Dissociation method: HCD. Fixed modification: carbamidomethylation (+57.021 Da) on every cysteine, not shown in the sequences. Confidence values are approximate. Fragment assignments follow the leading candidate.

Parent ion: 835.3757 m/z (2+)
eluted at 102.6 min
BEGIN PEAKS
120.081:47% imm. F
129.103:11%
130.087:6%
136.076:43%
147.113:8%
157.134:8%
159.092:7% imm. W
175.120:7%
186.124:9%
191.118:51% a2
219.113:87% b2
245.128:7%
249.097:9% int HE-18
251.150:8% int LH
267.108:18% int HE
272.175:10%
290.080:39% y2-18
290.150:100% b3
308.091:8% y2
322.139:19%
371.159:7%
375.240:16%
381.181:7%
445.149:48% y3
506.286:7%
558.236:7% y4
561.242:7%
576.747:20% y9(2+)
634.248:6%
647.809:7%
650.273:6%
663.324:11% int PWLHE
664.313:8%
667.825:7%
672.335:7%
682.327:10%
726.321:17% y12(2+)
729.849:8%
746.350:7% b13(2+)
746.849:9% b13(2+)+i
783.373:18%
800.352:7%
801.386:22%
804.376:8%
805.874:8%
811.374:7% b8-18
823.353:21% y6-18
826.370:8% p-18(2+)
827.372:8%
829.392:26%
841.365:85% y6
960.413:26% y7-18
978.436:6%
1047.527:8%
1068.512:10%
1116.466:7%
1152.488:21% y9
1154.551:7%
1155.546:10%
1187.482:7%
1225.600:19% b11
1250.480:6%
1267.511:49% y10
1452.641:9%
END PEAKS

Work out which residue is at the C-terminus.
It is cysteine (C).

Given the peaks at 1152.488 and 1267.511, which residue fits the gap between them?
The gap comes to 115.023. The residue that fits is aspartate (D), residue mass 115.027.

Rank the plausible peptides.
AFAIDSSHPWLHEC (confident, 99%)

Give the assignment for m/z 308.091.
Peak m/z 308.091 -> y2: the last 2 residues (EC), charge 1+.

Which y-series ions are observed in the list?
y2, y3, y4, y6, y9, y10 and y12.

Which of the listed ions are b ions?
b2, b3, b11 and b13.